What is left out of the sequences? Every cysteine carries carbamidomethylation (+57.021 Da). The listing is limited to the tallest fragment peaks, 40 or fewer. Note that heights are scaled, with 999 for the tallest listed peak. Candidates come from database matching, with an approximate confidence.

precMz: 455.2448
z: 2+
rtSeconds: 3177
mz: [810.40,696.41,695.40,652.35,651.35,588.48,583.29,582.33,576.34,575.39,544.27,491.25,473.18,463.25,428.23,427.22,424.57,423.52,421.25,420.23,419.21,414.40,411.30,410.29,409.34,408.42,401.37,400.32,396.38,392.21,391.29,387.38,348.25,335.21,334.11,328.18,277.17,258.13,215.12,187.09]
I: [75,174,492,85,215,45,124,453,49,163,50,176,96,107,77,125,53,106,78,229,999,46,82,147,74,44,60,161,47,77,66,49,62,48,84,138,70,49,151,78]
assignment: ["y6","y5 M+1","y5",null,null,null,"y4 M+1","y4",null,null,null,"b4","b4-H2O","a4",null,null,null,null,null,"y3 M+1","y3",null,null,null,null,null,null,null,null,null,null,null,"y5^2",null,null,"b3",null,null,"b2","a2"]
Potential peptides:
  VDLYPFR [99%]
Molecular formula: C44H64N10O11
Precursor error: -0.6 ppm
Intensity explained: 61%
Backbone bonds with an ion: 4 of 6
Protein match: Flagellar attachment zone protein 1 conserved domain-containing protein (TCDM_02746, V5BUY7)
Protein positions: 138-144
Protein's organism: Trypanosoma cruzi
Measured neutral mass: 908.475 Da
Order taken from the database: P5-R7

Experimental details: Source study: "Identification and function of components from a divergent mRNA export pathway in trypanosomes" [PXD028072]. Sample species: Trypanosoma cruzi Dm28c. The sample: strain: Dm28c; genotype: wild type. Proteins were cut into peptides with trypsin. Recorded on LTQ Orbitrap XL ETD. Fragments were measured at unit resolution, so match them within 0.5 m/z.